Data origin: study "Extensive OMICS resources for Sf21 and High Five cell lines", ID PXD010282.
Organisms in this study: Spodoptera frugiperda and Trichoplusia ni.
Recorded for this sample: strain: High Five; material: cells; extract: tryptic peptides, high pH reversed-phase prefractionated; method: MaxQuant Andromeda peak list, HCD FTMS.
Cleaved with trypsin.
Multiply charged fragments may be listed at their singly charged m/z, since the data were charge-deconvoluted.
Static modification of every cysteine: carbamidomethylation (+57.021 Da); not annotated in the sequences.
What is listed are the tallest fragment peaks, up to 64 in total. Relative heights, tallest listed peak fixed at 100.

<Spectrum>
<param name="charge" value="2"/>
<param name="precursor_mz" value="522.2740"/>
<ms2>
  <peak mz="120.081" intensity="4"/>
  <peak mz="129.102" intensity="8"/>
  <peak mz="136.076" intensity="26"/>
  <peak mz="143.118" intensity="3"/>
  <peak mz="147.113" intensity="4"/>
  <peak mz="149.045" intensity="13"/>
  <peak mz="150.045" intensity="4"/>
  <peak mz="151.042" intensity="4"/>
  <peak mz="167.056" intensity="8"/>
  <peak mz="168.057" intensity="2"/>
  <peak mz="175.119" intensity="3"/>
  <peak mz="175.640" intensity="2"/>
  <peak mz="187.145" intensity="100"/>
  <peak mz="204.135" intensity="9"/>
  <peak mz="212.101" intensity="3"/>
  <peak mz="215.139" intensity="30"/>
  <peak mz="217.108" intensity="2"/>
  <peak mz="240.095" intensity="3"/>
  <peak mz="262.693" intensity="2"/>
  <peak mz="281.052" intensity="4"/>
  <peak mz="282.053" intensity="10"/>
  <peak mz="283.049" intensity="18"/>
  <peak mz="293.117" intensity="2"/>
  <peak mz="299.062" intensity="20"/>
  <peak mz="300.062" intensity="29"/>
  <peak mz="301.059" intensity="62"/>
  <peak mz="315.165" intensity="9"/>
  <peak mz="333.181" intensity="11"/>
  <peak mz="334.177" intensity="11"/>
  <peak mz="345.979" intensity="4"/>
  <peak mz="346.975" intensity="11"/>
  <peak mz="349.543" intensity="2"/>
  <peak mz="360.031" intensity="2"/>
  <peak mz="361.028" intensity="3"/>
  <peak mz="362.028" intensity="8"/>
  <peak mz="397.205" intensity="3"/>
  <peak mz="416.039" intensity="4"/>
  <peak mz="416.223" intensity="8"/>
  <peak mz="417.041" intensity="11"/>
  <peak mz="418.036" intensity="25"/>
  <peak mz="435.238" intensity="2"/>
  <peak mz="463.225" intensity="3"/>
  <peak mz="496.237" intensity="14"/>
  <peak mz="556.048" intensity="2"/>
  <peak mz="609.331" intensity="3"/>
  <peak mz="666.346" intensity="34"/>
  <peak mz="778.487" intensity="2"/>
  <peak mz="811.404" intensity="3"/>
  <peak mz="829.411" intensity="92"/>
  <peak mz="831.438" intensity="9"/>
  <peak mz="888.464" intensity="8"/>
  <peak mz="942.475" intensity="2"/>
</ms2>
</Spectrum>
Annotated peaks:
147.113 → y1 +K
204.135 → y2 +G
333.181 → y3 +E
496.237 → y4 +Y
609.331 → y5 +L
666.346 → y6 +G
829.411 → y7 +Y
215.139 → b2 +TL
129.102 → y1-H2O
315.165 → y3-H2O
811.404 → y7-H2O
187.145 → a2
334.177 → int(LYG)
136.076 → imm. Y
Possible sequences:
1. TLYGLYEGK: almost certain, 99%
PTMs: none | Molecular formula: C49H74N10O15 | Calculated monoisotopic mass: 1042.5335 Da | Error: -0.1 ppm | Matched intensity: 53% | From protein: Protein unc-13 homolog 4B isoform X1 (LOC113497952, A0A7E5VZ34) | Location: 858-866 | Order taken from the database: T1-L2